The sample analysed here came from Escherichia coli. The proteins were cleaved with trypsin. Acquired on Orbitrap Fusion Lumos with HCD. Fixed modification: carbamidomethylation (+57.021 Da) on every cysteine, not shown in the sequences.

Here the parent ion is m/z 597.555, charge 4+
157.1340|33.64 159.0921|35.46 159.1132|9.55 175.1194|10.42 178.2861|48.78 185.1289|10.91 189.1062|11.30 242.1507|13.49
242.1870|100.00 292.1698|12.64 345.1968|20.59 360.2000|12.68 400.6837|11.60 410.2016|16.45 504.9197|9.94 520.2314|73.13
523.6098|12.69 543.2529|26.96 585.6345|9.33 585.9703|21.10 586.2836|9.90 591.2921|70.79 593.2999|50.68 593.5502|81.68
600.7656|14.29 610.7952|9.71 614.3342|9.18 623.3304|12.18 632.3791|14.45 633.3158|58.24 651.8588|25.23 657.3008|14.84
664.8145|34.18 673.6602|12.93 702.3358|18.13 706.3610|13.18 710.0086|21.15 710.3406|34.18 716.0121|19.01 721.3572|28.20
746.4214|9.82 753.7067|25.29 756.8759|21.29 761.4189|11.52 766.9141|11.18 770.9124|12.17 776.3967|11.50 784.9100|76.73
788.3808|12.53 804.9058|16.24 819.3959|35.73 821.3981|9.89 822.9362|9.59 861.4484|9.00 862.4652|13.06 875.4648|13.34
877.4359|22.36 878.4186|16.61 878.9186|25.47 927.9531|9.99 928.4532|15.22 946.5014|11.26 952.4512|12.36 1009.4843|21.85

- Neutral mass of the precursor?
  The value is 2386.191 Da, the product of (m/z − 1.00728) and 4.

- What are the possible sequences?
  KLQYVNEALKDEHWICGQR - secure, 99%

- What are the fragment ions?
  y1 = 175.1194 | y3 = 360.2000 | y4 = 520.2314 | y5 = 633.3158 | y6 = 819.3959 | y6²⁺ = 410.2016 | y8²⁺ = 543.2529 | y9²⁺ = 600.7656 | y10²⁺ = 664.8145 | y11²⁺ = 721.3572 | y12²⁺ = 756.8759 | y12³⁺ = 504.9197 | y13²⁺ = 821.3981 | y14²⁺ = 878.4186 | y15²⁺ = 927.9531 | y16²⁺ = 1009.4843 | y17³⁺ = 716.0121 | y18³⁺ = 753.7067 | b2 = 242.1870 | b5 = 632.3791 | b6 = 746.4214 | b7 = 875.4648 | b8 = 946.5014 | b11²⁺ = 651.8588 | b13²⁺ = 784.9100 | b13³⁺ = 523.6098 | b14³⁺ = 585.6345 | b15³⁺ = 623.3304 | b13-NH3²⁺ = 776.3967 | precursor-NH3⁴⁺ = 593.2999 | int. AL-CO = 157.1340 | int. AL = 185.1289 | int. LQ = 242.1507 | Imm-W = 159.0921 | precursor-NH3⁴⁺ isotope = 593.5502 | y14²⁺ isotope = 878.9186 | y15²⁺ isotope = 928.4532

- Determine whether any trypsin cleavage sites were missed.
  The chain stayed uncut after K1 and K10, which makes 2.

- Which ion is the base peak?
  The m/z 242.1870 peak is b2, meaning the first 2 residues (KL), charge 1+.